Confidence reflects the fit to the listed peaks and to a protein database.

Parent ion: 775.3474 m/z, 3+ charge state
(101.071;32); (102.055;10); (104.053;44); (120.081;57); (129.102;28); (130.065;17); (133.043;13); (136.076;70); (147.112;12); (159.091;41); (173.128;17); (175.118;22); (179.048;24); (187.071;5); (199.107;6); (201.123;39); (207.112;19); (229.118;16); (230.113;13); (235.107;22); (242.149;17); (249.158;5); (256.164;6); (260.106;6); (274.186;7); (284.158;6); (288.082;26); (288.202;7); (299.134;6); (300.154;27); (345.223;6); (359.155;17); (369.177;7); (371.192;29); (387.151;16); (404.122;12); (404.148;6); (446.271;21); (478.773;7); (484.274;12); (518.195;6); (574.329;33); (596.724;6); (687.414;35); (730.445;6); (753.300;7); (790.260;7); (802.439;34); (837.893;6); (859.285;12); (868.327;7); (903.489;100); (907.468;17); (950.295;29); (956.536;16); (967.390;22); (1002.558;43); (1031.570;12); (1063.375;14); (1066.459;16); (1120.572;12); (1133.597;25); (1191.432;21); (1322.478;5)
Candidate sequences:
* N(deam)GDVC(cam)QDC(cam)IQMVTDIQTAVR: 99%
Mods: deamidation on N1, carbamidomethylation on C5 and carbamidomethylation on C8
Calculated monoisotopic mass: 2323.0243 Da
Precursor error: -1.7 ppm
Bonds covered: 15 of 19
Protein match: Prosaposin (PSAP, P07602)
Stretches of unproven order: N1-D3, C5-D7
Fragment annotation: y8 at 903.489, immonium M at 104.053, y9 at 1002.558, y6 at 687.414, y7 at 802.439, y5 at 574.329, immonium Q at 101.071, b8 at 950.295, b3 at 288.082, y10 at 1133.597, y1 at 175.118, y4 at 446.271, b10 at 1191.432, a4 at 359.155, b4 at 387.151, b9 at 1063.375, immonium C(cam) at 133.043, int. C(cam)QD at 404.122, y2 at 274.186, b7 at 790.260, y3 at 345.223, b11 at 1322.478

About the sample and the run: The sample is from Homo sapiens. Recorded for this sample: method: strong cation exchange fractionation; extract: strong cation exchange peptide fraction; fraction: SCX fraction 2. The experiment used HCD for fragmentation.